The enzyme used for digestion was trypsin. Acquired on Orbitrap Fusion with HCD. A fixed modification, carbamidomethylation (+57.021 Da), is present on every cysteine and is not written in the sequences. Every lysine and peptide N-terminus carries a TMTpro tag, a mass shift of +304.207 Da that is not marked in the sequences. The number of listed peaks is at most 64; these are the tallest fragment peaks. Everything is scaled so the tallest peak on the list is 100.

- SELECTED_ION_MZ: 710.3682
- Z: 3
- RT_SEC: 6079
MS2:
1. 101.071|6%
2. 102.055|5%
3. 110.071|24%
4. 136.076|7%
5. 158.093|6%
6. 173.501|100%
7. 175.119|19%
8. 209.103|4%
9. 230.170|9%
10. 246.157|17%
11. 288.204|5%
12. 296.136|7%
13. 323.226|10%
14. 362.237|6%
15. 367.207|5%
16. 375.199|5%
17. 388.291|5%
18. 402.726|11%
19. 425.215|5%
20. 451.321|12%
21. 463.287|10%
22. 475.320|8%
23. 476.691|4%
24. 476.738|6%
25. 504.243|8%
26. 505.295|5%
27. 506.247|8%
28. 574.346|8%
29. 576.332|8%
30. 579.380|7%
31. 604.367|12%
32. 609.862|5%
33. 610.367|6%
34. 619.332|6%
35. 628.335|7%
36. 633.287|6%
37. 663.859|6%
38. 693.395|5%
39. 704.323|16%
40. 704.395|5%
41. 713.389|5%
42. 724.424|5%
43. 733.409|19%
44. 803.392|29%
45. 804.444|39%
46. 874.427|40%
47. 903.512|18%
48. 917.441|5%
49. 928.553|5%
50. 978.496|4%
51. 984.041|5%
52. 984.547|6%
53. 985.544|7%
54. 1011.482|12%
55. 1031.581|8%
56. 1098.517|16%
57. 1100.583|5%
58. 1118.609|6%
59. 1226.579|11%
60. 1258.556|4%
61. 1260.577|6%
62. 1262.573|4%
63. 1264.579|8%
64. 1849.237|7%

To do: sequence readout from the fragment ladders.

Neutral mass 2128.083 Da (precursor m/z 710.3682, 3+).

The y ladder begins at 19.018 (water plus a proton) and is read from the C-terminus:
y1 175.119: +156.101 = R
y2 246.157: +71.038 = A
y3 375.199: +129.042 = E
y4 504.243: +129.044 = E
y5 633.287: +129.044 = E
y6 704.323: +71.036 = A
y7 803.392: +99.069 = V
y8 874.427: +71.035 = A
y9 1011.482: +137.055 = H
y10 1098.517: +87.035 = S
y11 1226.579: +128.062 = Q
MH+ exceeds the last y ion by 902.51, corresponding to an unresolved gap

The b series is read from the N-terminus and starts from a proton (1.007):
b1 362.237: +361.230 = G with the terminal +304.21
b2 475.320: +113.083 = L/I
b3 604.367: +129.047 = E
b4 733.409: +129.042 = a mass that would fit E
b5 804.444: +71.035 = A
b6 903.512: +99.068 = V
b7 1031.581: +128.069 = Q
b8 1118.609: +87.028 = S

Partial sequence: GLE{129.042}AVQSHAVAEEEAR. Any L could be I.

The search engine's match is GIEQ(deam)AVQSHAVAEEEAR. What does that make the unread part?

129.042 = Q(deam) (calculated 129.043)
Whole peptide: calculated 2128.072 Da, measured 2128.083.

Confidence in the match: 0.99
What each peak is:
- 175.119: y1
- 246.157: y2
- 375.199: y3
- 504.243: y4
- 633.287: y5
- 704.323: y6
- 803.392: y7
- 874.427: y8
- 1011.482: y9
- 506.247: y9++
- 1098.517: y10
- 1226.579: y11
- 362.237: b1
- 475.320: b2
- 604.367: b3
- 733.409: b4
- 804.444: b5
- 903.512: b6
- 1031.581: b7
- 1118.609: b8
- 628.335: b9++
- 663.859: b10++
- 713.389: b11++
- 158.093: y1-NH3
- 1100.583: b8-H2O
- 619.332: b9-H2O++
- 209.103: int. HA
- 296.136: int. SHA
- 101.071: Q immonium
- 102.055: E immonium
- 110.071: H immonium